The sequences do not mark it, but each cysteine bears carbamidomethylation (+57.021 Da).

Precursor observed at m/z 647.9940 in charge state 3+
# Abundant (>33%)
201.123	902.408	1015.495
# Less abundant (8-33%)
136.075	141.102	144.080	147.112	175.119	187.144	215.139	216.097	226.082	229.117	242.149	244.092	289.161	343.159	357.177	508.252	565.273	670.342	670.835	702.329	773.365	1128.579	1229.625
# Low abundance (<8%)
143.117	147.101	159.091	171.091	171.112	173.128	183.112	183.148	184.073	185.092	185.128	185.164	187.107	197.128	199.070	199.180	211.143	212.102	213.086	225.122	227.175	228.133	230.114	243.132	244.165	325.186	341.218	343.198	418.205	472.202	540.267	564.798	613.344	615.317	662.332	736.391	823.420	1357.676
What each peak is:
y(1): 175.119
int. TL-CO: 187.144
int. TL-H2O: 197.128
int. LI-CO: 199.180
a(2): 201.123
int. QT-H2O: 212.102
int. TL: 215.139
int. NE-CO: 216.097
int. EL-H2O: 225.122
int. NE-H2O: 226.082
int. LI: 227.175
int. LN: 228.133
b(2): 229.117
int. QT: 230.114
int. LQ: 242.149
int. EL: 243.132
int. NE: 244.092
y(2): 289.161
int. LQT-H2O: 325.186
b(3): 343.159
int. LQT: 343.198
int. LNE: 357.177
y(3): 418.205
b(4): 472.202
y(8)^2: 508.252
y(9)^2: 564.798
y(4): 565.273
y(10)^2: 615.317
y(11)-H2O^2: 670.342
y(11)-NH3^2: 670.835
y(5): 702.329
y(6): 773.365
y(7): 902.408
y(8): 1015.495
y(9): 1128.579
y(10): 1229.625
y(11): 1357.676
Peptide matches: {"DLNELQTLIEAHFENR": "99%"}
Modified residues: none
Calculated mass: 1940.9592 Da
Intensity explained: 72%
Bonds covered: 14 of 15
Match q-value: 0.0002
Precursor neutral mass: 1940.960 Da
Residues the ladder does not order: D1-L2

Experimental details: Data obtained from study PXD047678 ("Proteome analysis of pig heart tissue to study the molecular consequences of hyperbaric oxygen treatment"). Species of origin: Sus scrofa domesticus. The study asks whether oxygen availability controls OXPHOS enzyme assembly and activity in subsarcolemmal and interfibrillar cardiac mitochondria. Piglets were ventilated under normobaric (control) or hyperbaric hyperoxic (HBO) conditions for 240 min. This dataset is a full tissue proteome of heart tissue, split into a Triton-insoluble myofilament pellet and a soluble supernatant, used to check for general tissue remodeling. Experimental condition: material: heart tissue (left ventricle); treatment: control (normobaric ventilation); extract: Triton X-100 insoluble pellet (myofilaments). Protein digestion was performed with trypsin. The instrument was Q Exactive, and the fragmentation method was HCD.